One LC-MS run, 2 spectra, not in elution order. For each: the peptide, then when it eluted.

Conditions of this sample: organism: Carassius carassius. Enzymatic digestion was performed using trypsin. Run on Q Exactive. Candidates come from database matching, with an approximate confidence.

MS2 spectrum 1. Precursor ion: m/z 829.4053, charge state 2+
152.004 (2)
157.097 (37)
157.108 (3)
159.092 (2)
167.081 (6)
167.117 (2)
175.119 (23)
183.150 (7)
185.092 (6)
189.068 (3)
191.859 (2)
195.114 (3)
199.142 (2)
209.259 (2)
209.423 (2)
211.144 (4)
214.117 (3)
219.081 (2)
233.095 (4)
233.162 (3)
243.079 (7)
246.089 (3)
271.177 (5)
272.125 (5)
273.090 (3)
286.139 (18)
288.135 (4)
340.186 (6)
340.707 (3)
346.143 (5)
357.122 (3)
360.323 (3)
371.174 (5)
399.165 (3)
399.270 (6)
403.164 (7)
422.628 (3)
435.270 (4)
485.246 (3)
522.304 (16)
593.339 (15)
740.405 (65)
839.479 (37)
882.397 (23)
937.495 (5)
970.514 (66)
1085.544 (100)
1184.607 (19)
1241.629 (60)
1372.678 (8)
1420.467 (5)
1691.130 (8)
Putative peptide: GVEMGVDMVFASFIR
Estimated confidence: 99%
Runners-up: none
Fragment assignments:
175.119	y1
435.270	y3
522.304	y4
593.339	y5
740.405	y6
839.479	y7
970.514	y8
1085.544	y9
1184.607	y10
1241.629	y11
1372.678	y12
157.097	b2
286.139	b3
157.108	y1-H2O
271.177	y2-NH3
399.165	b4-H2O
189.068	int(MG)
272.125	int(GVD)
288.135	int(MGV)
346.143	int(VDM)
403.164	int(MGVD)
tR = 157.4 min

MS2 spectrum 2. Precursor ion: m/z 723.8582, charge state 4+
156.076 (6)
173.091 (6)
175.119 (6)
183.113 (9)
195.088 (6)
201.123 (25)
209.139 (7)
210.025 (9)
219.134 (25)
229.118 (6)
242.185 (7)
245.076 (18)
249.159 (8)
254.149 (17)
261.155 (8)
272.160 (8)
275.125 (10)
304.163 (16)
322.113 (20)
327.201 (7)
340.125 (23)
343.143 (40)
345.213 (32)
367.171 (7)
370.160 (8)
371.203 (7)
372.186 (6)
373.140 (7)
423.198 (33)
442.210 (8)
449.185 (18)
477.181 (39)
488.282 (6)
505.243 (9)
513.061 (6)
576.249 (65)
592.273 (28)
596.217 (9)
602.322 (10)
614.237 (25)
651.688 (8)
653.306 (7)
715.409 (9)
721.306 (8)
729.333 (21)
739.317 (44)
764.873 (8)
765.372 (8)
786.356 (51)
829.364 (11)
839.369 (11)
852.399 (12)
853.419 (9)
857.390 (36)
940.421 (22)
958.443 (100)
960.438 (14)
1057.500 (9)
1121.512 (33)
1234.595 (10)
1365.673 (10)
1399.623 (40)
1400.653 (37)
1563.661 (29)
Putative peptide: SDHHVYLEGTLLKPNMVTAGHSC[Carbamidomethyl]PTK
Estimated confidence: 99%
Runners-up: none
Fragment assignments:
345.213	y3
505.243	y4
592.273	y5
729.333	y6
786.356	y7
857.390	y8
958.443	y9
1057.500	y10
1399.623	y13
340.125	b3
477.181	b4
576.249	b5
739.317	b6
370.160	b6^2+
852.399	b7
1365.673	b12
327.201	y3-H2O
839.369	y8-H2O
940.421	y9-H2O
322.113	b3-H2O
721.306	b6-H2O
1121.512	b10-H2O
1234.595	b11-H2O
449.185	a4
173.091	int(TA)
183.113	int(VT-H2O)
195.088	int(GH)
201.123	int(VT)
242.185	int(LK)
254.149	int(GTL-H2O)
272.160	int(GTL)
275.125	int(HH)
343.143	int(PNM)
367.171	int(TAGH)
442.210	int(PNMV)
tR = 48.0 min